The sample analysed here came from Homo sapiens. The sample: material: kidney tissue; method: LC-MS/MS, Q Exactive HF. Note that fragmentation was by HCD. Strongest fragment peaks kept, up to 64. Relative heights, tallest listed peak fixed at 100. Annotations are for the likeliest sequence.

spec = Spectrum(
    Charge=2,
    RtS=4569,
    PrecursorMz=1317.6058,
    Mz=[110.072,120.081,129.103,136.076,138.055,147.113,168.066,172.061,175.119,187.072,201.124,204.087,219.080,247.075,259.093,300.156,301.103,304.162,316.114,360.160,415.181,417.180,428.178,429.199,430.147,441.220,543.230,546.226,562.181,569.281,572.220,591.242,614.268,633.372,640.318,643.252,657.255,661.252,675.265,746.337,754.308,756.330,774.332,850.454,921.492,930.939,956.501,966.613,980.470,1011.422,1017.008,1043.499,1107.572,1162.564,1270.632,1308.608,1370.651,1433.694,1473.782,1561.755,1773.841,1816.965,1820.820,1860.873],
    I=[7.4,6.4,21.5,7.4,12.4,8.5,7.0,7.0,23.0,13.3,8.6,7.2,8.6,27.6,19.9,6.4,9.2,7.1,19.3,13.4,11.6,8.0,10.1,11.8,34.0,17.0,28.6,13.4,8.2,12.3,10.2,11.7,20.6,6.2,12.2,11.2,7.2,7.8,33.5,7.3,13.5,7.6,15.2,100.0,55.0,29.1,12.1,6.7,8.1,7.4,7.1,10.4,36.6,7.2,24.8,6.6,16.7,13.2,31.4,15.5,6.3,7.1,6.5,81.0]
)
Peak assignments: y1+ (175.12); y2+ (304.16); y3+ (441.22); y4+ (569.28); y5+ (640.32); y7+ (850.45); y8+ (921.49); y9+ (1107.57); y10+ (1270.63); y11+ (1433.69); y12+ (1561.76); y15+ (1860.87); y15++ (930.94); y16++ (980.47); b2+ (247.08); b3+ (360.16); b4+ (417.18); b5+ (546.23); b6+ (675.27); b7+ (774.33); b6-H2O+ (657.26); b7-H2O+ (756.33); a2+ (219.08); a7+ (746.34); precursor-H2O++ (1308.61); int. GE (187.07); int. EE (259.09); int. IGE (300.16); int. GEE (316.11); int. GEEV (415.18); int. PSDQ (428.18); int. IGEE (429.20); int. PSDQY (591.24); int. PSDQYY (754.31); H immonium (110.07); Y immonium (136.08)
Suggested sequence: DMIGEEVPSDQYYWAPLAQHER (confidence 99%)
Modified residues: none
Molecular formula: C117H168N30O38S
Calculated monoisotopic mass: 2633.1857 Da
Error: +4.3 ppm
Share of listed intensity explained: 68%
Bond coverage: 17 of 21
Protein's organism: Homo sapiens